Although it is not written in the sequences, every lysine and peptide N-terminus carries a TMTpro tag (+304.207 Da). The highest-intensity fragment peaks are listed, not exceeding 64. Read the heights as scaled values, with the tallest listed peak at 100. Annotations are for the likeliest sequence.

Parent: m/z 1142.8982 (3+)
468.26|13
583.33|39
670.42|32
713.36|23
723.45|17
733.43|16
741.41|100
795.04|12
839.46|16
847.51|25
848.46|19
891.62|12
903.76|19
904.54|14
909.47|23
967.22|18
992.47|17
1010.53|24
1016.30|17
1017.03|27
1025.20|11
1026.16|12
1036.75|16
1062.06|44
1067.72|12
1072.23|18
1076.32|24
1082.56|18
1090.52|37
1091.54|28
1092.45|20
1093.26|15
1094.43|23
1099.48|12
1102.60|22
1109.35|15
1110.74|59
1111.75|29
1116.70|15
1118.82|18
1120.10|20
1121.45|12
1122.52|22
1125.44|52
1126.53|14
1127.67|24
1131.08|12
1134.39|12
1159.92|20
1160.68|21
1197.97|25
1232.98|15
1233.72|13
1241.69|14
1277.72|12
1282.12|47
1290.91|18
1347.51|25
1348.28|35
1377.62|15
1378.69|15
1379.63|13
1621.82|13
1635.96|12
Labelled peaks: y6 at 733.43, y7 +N at 847.51, y10 +GSV at 1090.52, y13 +TSV at 1377.62, b15++ at 903.76, b18++ +GSV at 1025.20, b25++ at 1347.51, y10 iso1 at 1091.54, y13 iso1 at 1378.69
Likeliest peptide: TEQGGAHFSVSSLAEGSVTSVGSVNPAENFR via the M+1 peak (long shot, 30%); else TEQGGAHFSVSSLAEGSVTSVGSVN(+0.98)PAENFR (long shot, 5%); else TEQ(+0.98)GGAHFSVSSLAEGSVTSVGSVNPAENFR (long shot, 5%)

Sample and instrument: In terms of species, the sample is from Homo sapiens. Recorded for this sample: strain: HEK293T; material: cultured cells; extract: AHA-labelled newly synthesized proteins, streptavidin enrichment. Proteins were proteolysed with trypsin. Precursors were fragmented using CID; instrument: Orbitrap Fusion Lumos. Fragment tolerance: 0.5 m/z.